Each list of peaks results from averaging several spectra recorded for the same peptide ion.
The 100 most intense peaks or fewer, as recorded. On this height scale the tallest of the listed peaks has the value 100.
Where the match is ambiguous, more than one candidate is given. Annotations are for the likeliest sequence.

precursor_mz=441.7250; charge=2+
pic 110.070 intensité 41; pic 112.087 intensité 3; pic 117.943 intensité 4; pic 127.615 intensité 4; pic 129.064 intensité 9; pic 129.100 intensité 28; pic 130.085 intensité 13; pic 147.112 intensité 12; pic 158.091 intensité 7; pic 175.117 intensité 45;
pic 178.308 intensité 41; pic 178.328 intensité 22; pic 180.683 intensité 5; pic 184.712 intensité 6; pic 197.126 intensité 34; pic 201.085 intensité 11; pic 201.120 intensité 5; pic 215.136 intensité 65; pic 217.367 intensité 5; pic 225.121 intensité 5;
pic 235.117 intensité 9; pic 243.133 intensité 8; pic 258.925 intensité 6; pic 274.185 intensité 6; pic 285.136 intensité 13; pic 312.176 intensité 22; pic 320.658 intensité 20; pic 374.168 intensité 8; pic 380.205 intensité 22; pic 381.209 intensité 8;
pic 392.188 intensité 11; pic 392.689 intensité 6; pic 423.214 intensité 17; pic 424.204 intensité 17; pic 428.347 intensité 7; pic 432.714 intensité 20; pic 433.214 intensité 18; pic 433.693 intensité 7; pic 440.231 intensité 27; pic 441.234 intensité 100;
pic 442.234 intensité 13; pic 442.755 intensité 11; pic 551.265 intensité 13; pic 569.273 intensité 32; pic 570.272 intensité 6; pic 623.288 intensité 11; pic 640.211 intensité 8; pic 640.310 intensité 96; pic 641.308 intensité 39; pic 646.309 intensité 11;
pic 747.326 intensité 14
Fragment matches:
y1: 175.117
y2: 312.176
y4: 569.273
y4(2+): 285.136
y5: 640.310
y5(2+): 320.658
b2: 243.133
y1-NH3: 158.091
y4-H2O: 551.265
y5-NH3: 623.288
b2-H2O: 225.121
a2: 215.136
precursor-H2O(2+): 432.714
internal AE: 201.085
imm H: 110.070
imm R-NH3: 112.087
precursor-H2O(2+) isotope: 433.214
y4 isotope: 570.272
y5 isotope: 641.308
Proposed sequence: EIAEQHR
P(correct): 0.95
Alternative assignments: -
Modifications: none
Theoretical neutral mass: 881.4355 Da
Share of listed intensity explained: 49%
Cleavages seen: 4 of 6
Protein match: Formate acetyltransferase 1 (pflB, P09373)

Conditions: The sample was obtained from Escherichia coli. MS/MS fragmentation: HCD.